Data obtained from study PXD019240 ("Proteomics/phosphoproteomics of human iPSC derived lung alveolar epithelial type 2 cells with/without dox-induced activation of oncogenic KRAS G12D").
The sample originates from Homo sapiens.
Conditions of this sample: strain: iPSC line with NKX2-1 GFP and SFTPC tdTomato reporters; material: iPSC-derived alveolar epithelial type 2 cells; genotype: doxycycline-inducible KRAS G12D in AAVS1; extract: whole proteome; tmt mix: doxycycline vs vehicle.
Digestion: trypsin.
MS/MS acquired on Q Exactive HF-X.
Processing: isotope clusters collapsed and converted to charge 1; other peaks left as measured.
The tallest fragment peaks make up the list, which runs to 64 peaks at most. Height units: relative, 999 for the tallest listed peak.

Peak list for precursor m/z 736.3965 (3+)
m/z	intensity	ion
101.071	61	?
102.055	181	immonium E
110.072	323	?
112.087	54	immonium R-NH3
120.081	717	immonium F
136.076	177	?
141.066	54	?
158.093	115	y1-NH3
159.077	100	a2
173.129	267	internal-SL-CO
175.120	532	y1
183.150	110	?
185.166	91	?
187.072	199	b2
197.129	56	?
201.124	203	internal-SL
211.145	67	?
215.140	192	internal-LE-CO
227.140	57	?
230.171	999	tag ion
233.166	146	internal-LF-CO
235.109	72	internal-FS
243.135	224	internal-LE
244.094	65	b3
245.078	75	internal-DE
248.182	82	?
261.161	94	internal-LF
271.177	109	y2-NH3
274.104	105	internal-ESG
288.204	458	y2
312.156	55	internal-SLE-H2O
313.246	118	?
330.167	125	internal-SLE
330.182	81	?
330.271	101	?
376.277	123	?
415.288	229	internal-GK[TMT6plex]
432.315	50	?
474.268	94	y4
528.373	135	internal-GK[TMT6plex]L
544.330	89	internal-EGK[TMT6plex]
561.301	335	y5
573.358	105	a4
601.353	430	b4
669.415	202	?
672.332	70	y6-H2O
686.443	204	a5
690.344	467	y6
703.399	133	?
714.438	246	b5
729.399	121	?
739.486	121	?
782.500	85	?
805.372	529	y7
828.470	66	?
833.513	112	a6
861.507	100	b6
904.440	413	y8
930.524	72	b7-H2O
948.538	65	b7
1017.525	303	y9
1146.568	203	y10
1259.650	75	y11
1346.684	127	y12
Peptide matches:
* GEGK[TMT6plex]LFSLELVDESGEIR, confident
Molecular formula: C94[13C]4H160N23[15N]O33
Explained intensity: 81%
Source protein: Replication protein A 70 kDa DNA-binding subunit (RPA1, P27694)
Position in protein: 217-234
Observed mass: 2206.168 Da
Order not fixed by the main ion series: G1-E2, G15-E16